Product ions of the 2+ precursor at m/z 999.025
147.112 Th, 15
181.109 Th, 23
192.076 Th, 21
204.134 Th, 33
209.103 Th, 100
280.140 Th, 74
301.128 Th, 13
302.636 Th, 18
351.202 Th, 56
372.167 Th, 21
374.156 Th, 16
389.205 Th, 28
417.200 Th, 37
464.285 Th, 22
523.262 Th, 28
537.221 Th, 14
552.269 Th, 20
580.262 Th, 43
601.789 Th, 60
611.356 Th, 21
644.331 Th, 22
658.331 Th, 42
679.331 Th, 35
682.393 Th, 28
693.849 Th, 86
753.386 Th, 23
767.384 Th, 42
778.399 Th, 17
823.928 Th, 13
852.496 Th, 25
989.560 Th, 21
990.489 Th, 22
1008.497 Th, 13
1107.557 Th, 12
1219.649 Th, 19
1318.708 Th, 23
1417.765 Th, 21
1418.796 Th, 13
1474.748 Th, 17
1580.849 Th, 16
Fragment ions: 147.112: y1 +K, 204.134: y2 +G, 351.202: y3 +F, 464.285: y4 +L, 611.356: y5 +F, 682.393: y6 +A, 852.496: y8 +GI, 989.560: y9 +H, 1219.649: y11 +TE, 1318.708: y12 +V, 1580.849: y14 +YV, 209.103: b2 +AH, 280.140: b3 +A, 417.200: b4 +H, 580.262: b5 +Y, 679.331: b6 +V, 778.399: b7 +V, 1008.497: b9 +TE, 601.789: b11++ +HG, 658.331: b12++ +I, 693.849: b13++ +A, 767.384: b14++ +F, 823.928: b15++ +L, 181.109: a2, 389.205: a4, 552.269: a5, 301.128: int HY, 372.167: int AHY
Peptide call: AHAHYVVTEHGIAFLFGK
ID confidence: 0.99
Bonds covered: 15 of 17 | Neutral mass: 1996.035 Da

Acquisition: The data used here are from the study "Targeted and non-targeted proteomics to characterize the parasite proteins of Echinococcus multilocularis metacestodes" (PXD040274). The sample under study is from Echinococcus multilocularis. Experimental condition: material: metacestode vesicle tissue; method: nanoLC C18, Q Exactive, data-dependent label-free. Proteolysis: trypsin. Fragmentation used: HCD.